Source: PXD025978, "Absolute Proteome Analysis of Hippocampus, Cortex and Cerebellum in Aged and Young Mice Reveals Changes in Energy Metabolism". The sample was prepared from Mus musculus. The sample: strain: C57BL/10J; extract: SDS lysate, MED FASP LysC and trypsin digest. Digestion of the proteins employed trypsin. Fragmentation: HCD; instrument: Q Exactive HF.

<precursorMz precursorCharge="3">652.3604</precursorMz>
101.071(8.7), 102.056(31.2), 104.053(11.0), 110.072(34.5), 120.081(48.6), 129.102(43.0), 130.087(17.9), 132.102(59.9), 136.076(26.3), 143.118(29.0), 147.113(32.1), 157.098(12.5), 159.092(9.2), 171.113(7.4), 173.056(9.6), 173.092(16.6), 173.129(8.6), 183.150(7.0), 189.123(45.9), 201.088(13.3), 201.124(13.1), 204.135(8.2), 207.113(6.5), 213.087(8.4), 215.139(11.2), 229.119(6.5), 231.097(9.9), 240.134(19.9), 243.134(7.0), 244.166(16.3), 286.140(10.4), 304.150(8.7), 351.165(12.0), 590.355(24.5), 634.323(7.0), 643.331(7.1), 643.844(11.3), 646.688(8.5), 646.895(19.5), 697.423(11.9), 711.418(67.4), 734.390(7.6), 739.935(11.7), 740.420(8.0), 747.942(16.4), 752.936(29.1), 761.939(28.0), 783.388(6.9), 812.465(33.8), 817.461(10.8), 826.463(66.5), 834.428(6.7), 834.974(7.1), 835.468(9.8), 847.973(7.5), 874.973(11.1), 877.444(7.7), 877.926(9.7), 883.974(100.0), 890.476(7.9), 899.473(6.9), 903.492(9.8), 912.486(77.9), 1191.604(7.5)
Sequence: VNVLRRQLAELETEDGL - fairly confident, 90%
Calculated mass: 1954.0484 Da
Error: +5.6 ppm
Matched intensity: 55%
Taxon: Mus musculus
Precursor neutral mass: 1954.059 Da
Annotation:
101.071(8.7) imm. Q, 102.056(31.2) imm. E, 104.053(11.0) unassigned, 110.072(34.5) unassigned, 120.081(48.6) unassigned, 129.102(43.0) unassigned, 130.087(17.9) unassigned, 132.102(59.9) y1, 136.076(26.3) unassigned, 143.118(29.0) unassigned, 147.113(32.1) unassigned, 157.098(12.5) unassigned, 159.092(9.2) unassigned, 171.113(7.4) y2-H2O, 173.056(9.6) internal DG, 173.092(16.6) internal AE-CO, 173.129(8.6) unassigned, 183.150(7.0) unassigned, 189.123(45.9) y2, 201.088(13.3) internal AE, 201.124(13.1) unassigned, 204.135(8.2) unassigned, 207.113(6.5) unassigned, 213.087(8.4) internal ET-H2O, 215.139(11.2) internal EL-CO, 229.119(6.5) unassigned, 231.097(9.9) internal ET, 240.134(19.9) unassigned, 243.134(7.0) internal EL, 244.166(16.3) unassigned, 286.140(10.4) y3-H2O, 304.150(8.7) y3, 351.165(12.0) unassigned, 590.355(24.5) b10++, 634.323(7.0) unassigned, 643.331(7.1) unassigned, 643.844(11.3) unassigned, 646.688(8.5) p-NH3+++, 646.895(19.5) b11++, 697.423(11.9) unassigned, 711.418(67.4) b12++, 734.390(7.6) unassigned, 739.935(11.7) unassigned, 740.420(8.0) unassigned, 747.942(16.4) unassigned, 752.936(29.1) b13-H2O++, 761.939(28.0) b13++, 783.388(6.9) unassigned, 812.465(33.8) unassigned, 817.461(10.8) b14-H2O++, 826.463(66.5) b14++, 834.428(6.7) unassigned, 834.974(7.1) unassigned, 835.468(9.8) unassigned, 847.973(7.5) unassigned, 874.973(11.1) b15-H2O++, 877.444(7.7) unassigned, 877.926(9.7) unassigned, 883.974(100.0) b15++, 890.476(7.9) unassigned, 899.473(6.9) unassigned, 903.492(9.8) unassigned, 912.486(77.9) b16++, 1191.604(7.5) unassigned